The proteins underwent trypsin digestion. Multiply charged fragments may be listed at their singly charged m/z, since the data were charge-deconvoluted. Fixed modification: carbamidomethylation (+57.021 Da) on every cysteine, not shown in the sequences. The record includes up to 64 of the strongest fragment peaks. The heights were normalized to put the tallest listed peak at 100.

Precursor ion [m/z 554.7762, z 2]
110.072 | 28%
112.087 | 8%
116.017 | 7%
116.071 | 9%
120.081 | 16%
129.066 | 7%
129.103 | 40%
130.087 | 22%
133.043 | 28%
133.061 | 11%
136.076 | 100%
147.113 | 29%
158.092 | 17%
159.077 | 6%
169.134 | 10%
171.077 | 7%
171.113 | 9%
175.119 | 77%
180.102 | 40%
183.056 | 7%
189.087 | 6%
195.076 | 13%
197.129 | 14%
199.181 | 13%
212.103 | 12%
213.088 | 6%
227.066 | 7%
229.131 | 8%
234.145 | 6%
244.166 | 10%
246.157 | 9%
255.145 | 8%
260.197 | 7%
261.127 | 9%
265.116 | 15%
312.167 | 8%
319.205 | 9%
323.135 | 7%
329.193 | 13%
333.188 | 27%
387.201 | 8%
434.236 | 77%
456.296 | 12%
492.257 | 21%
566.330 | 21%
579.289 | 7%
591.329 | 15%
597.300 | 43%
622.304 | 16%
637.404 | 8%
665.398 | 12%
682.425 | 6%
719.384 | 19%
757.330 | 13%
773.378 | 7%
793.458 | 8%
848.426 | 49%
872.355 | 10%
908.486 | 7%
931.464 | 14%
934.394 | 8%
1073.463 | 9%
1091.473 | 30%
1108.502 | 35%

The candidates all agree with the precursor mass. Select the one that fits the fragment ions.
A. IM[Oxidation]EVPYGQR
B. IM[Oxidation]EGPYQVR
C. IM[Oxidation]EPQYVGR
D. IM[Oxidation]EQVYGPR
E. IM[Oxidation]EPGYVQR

D: IM[Oxidation]EQVYGPR.

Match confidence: 99%
Peak identities:
136.076: Imm-Y
175.119: y1
848.426: y7
492.257: y4
719.384: y6
158.092: y1-NH3
591.329: y5
931.464: y8-CH4SO
197.129: b2-CH4SO
329.193: y3
261.127: b2
255.145: y2-NH3
112.087: Imm-R-NH3
312.167: y3-NH3
773.378: b7-CH4SO